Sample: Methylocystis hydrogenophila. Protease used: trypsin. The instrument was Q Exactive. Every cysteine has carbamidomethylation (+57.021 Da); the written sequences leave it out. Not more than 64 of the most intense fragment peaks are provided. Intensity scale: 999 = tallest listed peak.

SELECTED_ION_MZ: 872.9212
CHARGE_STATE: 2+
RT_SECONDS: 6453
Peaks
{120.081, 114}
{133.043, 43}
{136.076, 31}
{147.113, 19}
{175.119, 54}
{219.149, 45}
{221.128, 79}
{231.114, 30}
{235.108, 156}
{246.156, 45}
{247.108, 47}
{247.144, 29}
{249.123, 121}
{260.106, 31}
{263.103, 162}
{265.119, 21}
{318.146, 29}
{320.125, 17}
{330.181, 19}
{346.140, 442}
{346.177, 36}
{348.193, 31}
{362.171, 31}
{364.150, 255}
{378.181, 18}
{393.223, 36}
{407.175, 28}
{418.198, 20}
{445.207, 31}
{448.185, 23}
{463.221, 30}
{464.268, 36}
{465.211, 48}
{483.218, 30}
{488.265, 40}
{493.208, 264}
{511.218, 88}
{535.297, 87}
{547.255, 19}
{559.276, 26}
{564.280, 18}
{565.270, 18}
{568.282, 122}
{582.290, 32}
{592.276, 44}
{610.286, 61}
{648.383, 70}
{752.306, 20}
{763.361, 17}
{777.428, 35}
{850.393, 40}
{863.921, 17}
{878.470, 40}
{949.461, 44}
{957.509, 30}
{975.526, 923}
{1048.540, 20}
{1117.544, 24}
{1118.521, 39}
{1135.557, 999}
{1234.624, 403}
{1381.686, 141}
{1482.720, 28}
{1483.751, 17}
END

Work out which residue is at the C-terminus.
R = arginine.

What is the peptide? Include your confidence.
DFTFVCPTEIAAFAR
Chance of being right: 99%

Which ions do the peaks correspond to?
| m/z | ion |
|---|---|
| 1135.557 | y10 |
| 975.526 | y9 |
| 346.140 | b3-H2O |
| 1234.624 | y11 |
| 493.208 | b4-H2O |
| 364.150 | b3 |
| 263.103 | b2 |
| 235.108 | a2 |
| 1381.686 | y12 |
| 568.282 | y10++ |
| 249.123 | internal FT |
| 120.081 | imm. F |
| 511.218 | b4 |
| 535.297 | y5 |
| 221.128 | internal FT-CO |
| 648.383 | y6 |
| 610.286 | b5 |
| 175.119 | y1 |
| 219.149 | internal FV-CO |
| 246.156 | y2 |
| 592.276 | b5-H2O |
| 133.043 | imm. C(cam) |
| 878.470 | y8 |
| 488.265 | y9++ |
| 1118.521 | y10-NH3 |
| 393.223 | y3 |
| 777.428 | y7 |
| 582.290 | a5 |
| 260.106 | internal VC |
| 348.193 | internal TFV |
| 231.114 | internal FT-H2O |
| 957.509 | y9-H2O |
| 247.144 | internal FV |
| 407.175 | internal FVC |
| 559.276 | y10-H2O++ |
| 1117.544 | y10-H2O |
| 752.306 | b6-H2O |
| 330.181 | internal TFV-H2O |
| 863.921 | p-H2O++ |
Looks chimeric with: YTVFGEVVSGMDVVDK, 2+, precursor 872.93. Ions: y1 147.113, b2 265.119, y7 763.361, y8 850.393, y9 949.461, y10 1048.540